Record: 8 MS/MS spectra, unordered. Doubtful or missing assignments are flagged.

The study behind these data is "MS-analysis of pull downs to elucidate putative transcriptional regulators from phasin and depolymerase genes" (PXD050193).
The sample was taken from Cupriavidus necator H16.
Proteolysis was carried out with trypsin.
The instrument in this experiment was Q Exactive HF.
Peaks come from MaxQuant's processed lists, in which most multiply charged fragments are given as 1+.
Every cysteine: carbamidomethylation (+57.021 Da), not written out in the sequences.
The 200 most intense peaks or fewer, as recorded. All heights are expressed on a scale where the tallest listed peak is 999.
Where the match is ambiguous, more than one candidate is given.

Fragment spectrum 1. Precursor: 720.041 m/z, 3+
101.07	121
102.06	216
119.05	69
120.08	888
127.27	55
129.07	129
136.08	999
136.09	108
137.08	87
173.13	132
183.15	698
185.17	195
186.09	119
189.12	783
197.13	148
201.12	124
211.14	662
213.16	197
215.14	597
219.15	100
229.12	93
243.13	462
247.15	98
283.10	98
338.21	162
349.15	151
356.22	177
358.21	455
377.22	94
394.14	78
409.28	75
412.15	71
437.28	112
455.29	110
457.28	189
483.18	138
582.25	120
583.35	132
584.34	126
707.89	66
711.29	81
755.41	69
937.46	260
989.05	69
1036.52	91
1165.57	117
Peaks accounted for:
imm. Q 101.07
a1 102.06
imm. F 120.08
imm. Y 136.08
imm. Y isotope 137.08
int(PL-CO) 183.15
int(LV-CO) 185.17
int(GQ) 186.09
y2 189.12
int(VE-CO) 201.12
int(PL) 211.14
int(LV) 213.16
a2 215.14
int(FV-CO) 219.15
int(VE) 229.12
b2 243.13
int(FV) 247.15
int(N[-17.0265]GQ) 283.10
b3-H2O 338.21
int(YGQ) 349.15
b3 356.22
int(PLF) 358.21
b4-H2O 437.28
b4 455.29
int(PLFV) 457.28
b9 937.46
b10 1036.52
b11 1165.57
Suggested sequence: EILVEN[-17.0265]GQAVEYGQPLFVIG (0.35)
Neutral mass: 2157.101 Da

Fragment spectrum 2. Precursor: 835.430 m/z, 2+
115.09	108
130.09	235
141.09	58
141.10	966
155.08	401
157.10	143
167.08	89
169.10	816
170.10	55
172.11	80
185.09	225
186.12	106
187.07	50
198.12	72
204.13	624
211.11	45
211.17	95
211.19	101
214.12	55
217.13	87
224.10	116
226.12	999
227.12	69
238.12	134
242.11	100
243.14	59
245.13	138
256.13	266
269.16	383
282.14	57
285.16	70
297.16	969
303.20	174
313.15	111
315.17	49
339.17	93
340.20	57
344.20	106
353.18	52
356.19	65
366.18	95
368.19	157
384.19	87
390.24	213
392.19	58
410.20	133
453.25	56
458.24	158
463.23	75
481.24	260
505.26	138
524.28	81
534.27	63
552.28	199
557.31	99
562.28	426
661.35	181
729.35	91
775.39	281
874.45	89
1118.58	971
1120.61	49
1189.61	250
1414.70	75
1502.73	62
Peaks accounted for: nothing assigned
Suggested sequence: none found
Neutral mass: 1668.845 Da

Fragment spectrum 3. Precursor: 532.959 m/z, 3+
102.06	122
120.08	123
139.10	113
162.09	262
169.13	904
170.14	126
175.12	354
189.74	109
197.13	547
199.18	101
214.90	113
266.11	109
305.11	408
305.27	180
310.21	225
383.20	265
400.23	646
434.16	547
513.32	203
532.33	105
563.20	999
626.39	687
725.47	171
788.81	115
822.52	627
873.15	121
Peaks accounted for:
imm. E 102.06
imm. F 120.08
a1 162.09
int(VP-CO) 169.13
int(VP-CO) isotope 170.14
y1 175.12
int(VP) 197.13
b2 305.11
int(IVP) 310.21
y3-NH3 383.20
y3 400.23
b3 434.16
y4 513.32
b4 563.20
y5 626.39
y6 725.47
y7 822.52
Suggested sequence: [+42.0106]-FDEEIVPVLIPQR (0.90)
Mods: acetylation on the N-terminus
Calculated monoisotopic mass: 1595.8559 Da
Neutral mass: 1595.855 Da

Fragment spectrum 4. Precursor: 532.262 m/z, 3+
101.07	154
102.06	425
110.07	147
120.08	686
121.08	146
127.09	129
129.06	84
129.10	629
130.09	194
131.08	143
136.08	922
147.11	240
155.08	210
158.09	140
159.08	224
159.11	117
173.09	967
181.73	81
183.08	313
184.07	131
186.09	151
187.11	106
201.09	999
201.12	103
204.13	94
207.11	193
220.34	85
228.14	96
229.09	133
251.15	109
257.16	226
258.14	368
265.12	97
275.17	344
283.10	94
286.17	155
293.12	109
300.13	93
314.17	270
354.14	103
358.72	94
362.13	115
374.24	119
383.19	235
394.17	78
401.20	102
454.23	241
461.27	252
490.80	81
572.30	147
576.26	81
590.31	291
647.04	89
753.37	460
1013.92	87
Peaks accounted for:
imm. Q 101.07
a1 102.06
y1-H2O 129.10
y1-NH3 130.09
int(SA-CO) 131.08
imm. Y 136.08
y1 147.11
int(AN-CO) 158.09
int(SA) 159.08
int(SV-CO) 159.11
a2 173.09
b2-H2O 183.08
int(AN) 186.09
int(SV) 187.11
b2 201.09
int(IS) 201.12
int(NN) 229.09
y2-H2O 257.16
y2-NH3 258.14
y2 275.17
a3 286.17
int(YE) 293.12
int(ANN) 300.13
b3 314.17
y3 374.24
b4-H2O 383.19
b4 401.20
b5-H2O 454.23
y4 461.27
y5-H2O 572.30
y5 590.31
y6 753.37
Suggested sequence: [+42.0106]-SAISAANNAYESVQK (0.90)
Mods: acetylation on the N-terminus
Calculated monoisotopic mass: 1593.7635 Da
Neutral mass: 1593.764 Da

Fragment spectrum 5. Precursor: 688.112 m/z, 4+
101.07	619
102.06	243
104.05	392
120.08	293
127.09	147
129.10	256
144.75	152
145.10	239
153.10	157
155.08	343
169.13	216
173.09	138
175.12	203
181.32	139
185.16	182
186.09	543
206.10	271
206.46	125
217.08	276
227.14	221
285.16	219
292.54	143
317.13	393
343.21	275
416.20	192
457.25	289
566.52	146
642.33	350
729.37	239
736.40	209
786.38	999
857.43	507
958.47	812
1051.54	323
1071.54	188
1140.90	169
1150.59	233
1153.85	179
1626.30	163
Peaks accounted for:
imm. Q 101.07
imm. E 102.06
imm. M 104.05
a2 127.09
int(TA-CO) 145.10
b2 155.08
int(TA) 173.09
y1 175.12
int(GQ) 186.09
int(SE) 217.08
int(GQV) 285.16
int(MGQ) 317.13
y3 343.21
int(MGQV) 416.20
y4 457.25
y6 642.33
y7 729.37
b7 736.40
y8 786.38
y9 857.43
y10 958.47
b10 1051.54
y11 1071.54
b11 1150.59
Suggested sequence: [+26.0157]-AGVKPEQVSEVIMGQVLTAGSGQNPAR (0.75)
Neutral mass: 2748.419 Da

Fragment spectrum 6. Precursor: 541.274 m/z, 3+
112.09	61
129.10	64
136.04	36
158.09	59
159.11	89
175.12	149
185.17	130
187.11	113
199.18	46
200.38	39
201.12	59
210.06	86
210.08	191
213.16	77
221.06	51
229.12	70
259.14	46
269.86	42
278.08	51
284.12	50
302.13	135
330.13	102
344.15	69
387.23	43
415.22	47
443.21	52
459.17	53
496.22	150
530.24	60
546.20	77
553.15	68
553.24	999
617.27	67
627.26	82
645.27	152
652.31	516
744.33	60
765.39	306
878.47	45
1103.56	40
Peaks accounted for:
imm. R-NH3 112.09
y1-NH3 158.09
a2 159.11
y1 175.12
int(VI-CO) 185.17
b2 187.11
int(DI-CO) 201.12
int(VI) 213.16
int(GM[+31.9898]) 221.06
int(DI) 229.12
y2-NH3 259.14
int(GGM[+31.9898]) 278.08
b3-H2O 284.12
b3 302.13
int(DDV) 330.13
b4 415.22
int(IDDV) 443.21
y4 496.22
b5 530.24
y5 553.24
b6-H2O 627.26
b6 645.27
y6 652.31
b7 744.33
y7 765.39
y8 878.47
Suggested sequence: VSDIDDVILVGGM[+31.9898]TR (0.85)
Mods: dioxidation on M13
Calculated monoisotopic mass: 1620.8029 Da
Neutral mass: 1620.800 Da

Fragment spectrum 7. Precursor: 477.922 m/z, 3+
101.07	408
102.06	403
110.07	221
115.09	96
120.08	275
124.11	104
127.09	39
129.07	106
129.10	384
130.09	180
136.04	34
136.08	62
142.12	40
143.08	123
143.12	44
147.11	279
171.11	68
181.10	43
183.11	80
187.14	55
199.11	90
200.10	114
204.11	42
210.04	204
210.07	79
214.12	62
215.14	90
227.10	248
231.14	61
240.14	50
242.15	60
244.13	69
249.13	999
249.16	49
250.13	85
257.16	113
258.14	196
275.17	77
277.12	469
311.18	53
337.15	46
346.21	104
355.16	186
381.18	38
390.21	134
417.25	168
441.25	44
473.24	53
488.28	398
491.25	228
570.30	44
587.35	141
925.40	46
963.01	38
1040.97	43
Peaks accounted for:
imm. Q 101.07
imm. E 102.06
int(AA-CO) 115.09
y1-H2O 129.10
y1-NH3 130.09
a1 136.04
int(AA) 143.08
int(VA-CO) 143.12
y1 147.11
int(VA) 171.11
int(TP-H2O) 181.10
int(LT-CO) 187.14
int(TP) 199.11
int(AQ) 200.10
int(AAA) 214.12
int(LT) 215.14
int(PE) 227.10
int(VAA) 242.15
a2 249.13
a2 isotope 250.13
y2-H2O 257.16
y2-NH3 258.14
y2 275.17
b2 277.12
y3 346.21
int(PEQ) 355.16
b3 390.21
y4 417.25
b4-H2O 473.24
y5 488.28
b4 491.25
b5-H2O 570.30
y6 587.35
Suggested sequence: M[+31.9898]ILTPEQVAAAQK (0.90)
Mods: dioxidation on M1
Calculated monoisotopic mass: 1430.7439 Da
Neutral mass: 1430.744 Da

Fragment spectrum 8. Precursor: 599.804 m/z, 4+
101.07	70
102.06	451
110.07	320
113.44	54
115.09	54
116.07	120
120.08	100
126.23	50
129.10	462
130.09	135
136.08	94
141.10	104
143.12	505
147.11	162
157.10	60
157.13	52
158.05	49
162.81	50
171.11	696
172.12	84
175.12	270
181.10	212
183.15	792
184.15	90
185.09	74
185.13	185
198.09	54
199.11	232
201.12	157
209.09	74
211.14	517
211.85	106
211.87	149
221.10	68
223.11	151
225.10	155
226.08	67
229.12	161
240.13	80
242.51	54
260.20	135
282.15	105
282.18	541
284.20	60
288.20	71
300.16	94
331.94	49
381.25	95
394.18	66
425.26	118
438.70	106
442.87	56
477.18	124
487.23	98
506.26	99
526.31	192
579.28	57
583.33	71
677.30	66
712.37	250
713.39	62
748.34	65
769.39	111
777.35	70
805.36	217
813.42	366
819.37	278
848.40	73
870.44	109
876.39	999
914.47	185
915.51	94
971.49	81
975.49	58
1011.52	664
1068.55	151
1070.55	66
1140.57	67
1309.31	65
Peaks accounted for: nothing assigned
Suggested sequence: no reliable match
Neutral mass: 2395.187 Da